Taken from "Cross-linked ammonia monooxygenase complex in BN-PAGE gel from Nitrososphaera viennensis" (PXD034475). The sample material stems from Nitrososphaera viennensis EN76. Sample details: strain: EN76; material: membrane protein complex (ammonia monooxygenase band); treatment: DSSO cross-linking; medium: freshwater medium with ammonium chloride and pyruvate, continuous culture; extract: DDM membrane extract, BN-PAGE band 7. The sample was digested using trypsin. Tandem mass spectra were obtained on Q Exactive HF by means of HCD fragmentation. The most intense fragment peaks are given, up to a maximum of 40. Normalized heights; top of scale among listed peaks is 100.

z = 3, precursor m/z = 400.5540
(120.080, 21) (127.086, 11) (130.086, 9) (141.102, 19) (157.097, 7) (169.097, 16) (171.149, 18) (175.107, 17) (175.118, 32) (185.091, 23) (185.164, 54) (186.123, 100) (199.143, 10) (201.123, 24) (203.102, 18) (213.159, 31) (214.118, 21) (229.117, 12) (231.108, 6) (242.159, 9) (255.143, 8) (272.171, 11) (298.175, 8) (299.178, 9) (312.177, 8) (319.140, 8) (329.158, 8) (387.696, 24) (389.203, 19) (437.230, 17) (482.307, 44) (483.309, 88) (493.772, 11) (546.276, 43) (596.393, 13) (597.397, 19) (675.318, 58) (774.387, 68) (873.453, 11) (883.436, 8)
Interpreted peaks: 175.118 = y1 +R | 312.177 = y2 +H | 546.276 = y4 +FS | 675.318 = y5 +E | 774.387 = y6 +V | 387.696 = y6^2 | 873.453 = y7 +V | 437.230 = y7^2 | 493.772 = y8^2 +L | 214.118 = b2 +NV | 329.158 = y5-H2O^2 | 186.123 = a2 | 171.149 = VV-CO internal | 185.164 = VL-CO internal | 199.143 = VV internal | 201.123 = VE-CO internal | 213.159 = VL internal | 229.117 = VE internal | 120.080 = imm(F)
Possible peptides: {"NVLVVEFSHR": "99%"}
Modified residues: none; Elemental formula: C54H86N16O15; Precursor mass error: -4.7 ppm; Backbone bonds with an ion: 7 of 9; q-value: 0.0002; From protein: CCA-adding enzyme (cca, A0A060HNR9); Location: 283-292; Protein's organism: Nitrososphaera viennensis; Order taken from the database: N1-V2, F7-S8